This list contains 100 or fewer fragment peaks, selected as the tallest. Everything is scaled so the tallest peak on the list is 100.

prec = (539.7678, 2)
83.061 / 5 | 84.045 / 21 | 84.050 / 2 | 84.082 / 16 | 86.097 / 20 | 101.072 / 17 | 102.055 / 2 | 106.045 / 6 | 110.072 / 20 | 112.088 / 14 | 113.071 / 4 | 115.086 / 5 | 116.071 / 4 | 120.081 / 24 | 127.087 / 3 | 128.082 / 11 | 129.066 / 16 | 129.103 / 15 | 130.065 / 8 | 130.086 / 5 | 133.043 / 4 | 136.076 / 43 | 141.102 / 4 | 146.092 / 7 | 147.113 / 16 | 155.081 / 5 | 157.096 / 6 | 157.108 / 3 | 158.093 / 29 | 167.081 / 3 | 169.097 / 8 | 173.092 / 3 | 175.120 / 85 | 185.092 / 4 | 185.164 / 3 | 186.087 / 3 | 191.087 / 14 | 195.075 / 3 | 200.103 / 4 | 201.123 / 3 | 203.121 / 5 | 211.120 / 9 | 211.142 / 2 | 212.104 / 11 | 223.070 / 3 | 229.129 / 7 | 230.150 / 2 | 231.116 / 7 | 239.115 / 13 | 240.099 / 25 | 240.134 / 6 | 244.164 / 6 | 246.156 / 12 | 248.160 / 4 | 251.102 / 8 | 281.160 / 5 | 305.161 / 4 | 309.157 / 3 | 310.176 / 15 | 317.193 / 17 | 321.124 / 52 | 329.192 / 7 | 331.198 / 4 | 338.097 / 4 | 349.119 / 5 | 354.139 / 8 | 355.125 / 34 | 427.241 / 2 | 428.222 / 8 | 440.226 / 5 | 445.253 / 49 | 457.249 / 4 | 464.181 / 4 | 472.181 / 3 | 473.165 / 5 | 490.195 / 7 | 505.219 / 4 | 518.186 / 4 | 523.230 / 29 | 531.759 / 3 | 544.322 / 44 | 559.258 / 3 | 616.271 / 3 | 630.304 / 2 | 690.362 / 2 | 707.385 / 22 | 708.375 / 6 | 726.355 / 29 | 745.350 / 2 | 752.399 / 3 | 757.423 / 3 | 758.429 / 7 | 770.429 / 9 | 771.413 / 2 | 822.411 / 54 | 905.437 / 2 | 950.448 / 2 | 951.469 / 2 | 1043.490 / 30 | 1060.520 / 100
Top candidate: QQDYVQAAR
P(correct): 99%
Precursor error: +0.7 ppm | Backbone bonds with an ion: 7 of 8 | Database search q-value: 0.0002
Identified fragments:
84.045 → Imm-Q-NH3
101.072 → a1
112.088 → Imm-R-NH3
136.076 → Imm-Y
157.108 → y1-H2O
158.093 → y1-NH3
175.120 → y1
229.129 → a2
239.115 → b2-H2O
240.099 → b2-NH3
246.156 → y2
317.193 → y3
354.139 → b3-H2O
355.125 → b3-NH3
427.241 → y4-H2O
428.222 → y4-NH3
445.253 → y4
518.186 → b4-NH3
544.322 → y5
616.271 → b5-H2O
690.362 → y6-NH3
707.385 → y6
822.411 → y7

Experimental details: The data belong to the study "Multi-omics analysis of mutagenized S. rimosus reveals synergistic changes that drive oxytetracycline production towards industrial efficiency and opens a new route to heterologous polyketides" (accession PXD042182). The sample was taken from Streptomyces rimosus subsp. rimosus. Conditions of this sample: material: cells. The protease used was trypsin. The instrument was Q Exactive HF. The peak lists were processed by MaxQuant, which moves fragments of known charge to their 1+ m/z.